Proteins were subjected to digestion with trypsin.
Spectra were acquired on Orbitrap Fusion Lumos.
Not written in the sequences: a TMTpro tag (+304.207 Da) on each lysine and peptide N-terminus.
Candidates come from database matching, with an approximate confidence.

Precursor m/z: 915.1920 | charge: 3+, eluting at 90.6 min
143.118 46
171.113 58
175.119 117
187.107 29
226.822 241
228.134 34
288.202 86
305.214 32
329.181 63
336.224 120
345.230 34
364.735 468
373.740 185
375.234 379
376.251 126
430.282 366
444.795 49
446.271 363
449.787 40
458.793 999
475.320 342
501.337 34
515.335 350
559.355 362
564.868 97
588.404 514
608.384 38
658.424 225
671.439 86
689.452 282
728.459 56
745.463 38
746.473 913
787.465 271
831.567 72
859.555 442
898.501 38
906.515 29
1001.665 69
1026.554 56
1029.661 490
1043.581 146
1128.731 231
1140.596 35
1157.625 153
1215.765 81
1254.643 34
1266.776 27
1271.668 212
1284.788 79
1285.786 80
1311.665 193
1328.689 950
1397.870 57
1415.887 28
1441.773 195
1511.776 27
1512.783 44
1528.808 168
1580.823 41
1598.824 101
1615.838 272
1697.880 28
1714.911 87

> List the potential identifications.
AVITGLGIVSSIGNNQQEVLASLR
Certainty: high

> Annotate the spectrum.
143.12 (int(GL-CO)) | 171.11 (int(GL)) | 175.12 (y1) | 187.11 (int(VS)) | 228.13 (int(GLG)) | 288.20 (y2) | 305.21 (tag ion) | 329.18 (int(TGLG)) | 375.23 (y3) | 376.25 (b1) | 446.27 (y4) | 475.32 (b2) | 559.36 (y5) | 588.40 (b3) | 658.42 (y6) | 671.44 (b4-H2O) | 689.45 (b4) | 728.46 (b5-H2O) | 746.47 (b5) | 787.47 (y7) | 859.56 (b6) | 898.50 (y8-NH3) | 1001.67 (a8) | 1026.55 (y9-NH3) | 1029.66 (b8) | 1043.58 (y9) | 1128.73 (b9) | 1140.60 (y10-NH3) | 1157.63 (y10) | 1215.77 (b10) | 1254.64 (y11-NH3) | 1271.67 (y11) | 1284.79 (b11-H2O) | 1285.79 (b11-H2O isotope) | 1311.67 (y12-NH3) | 1328.69 (y12) | 1397.87 (b12-H2O) | 1415.89 (b12) | 1441.77 (y13) | 1511.78 (y14-NH3) | 1512.78 (y14-NH3 isotope) | 1528.81 (y14) | 1598.82 (y15-NH3) | 1615.84 (y15) | 1697.88 (y16-NH3) | 1714.91 (y16)

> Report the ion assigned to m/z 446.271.
Ion y4 is the peak at m/z 446.271: the last 4 residues (ASLR), charge 1+.

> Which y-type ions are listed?
y1, y2, y3, y4, y5, y6, y7, y9, y10, y11, y12, y13, y14, y15 and y16.

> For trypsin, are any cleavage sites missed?
No missed sites.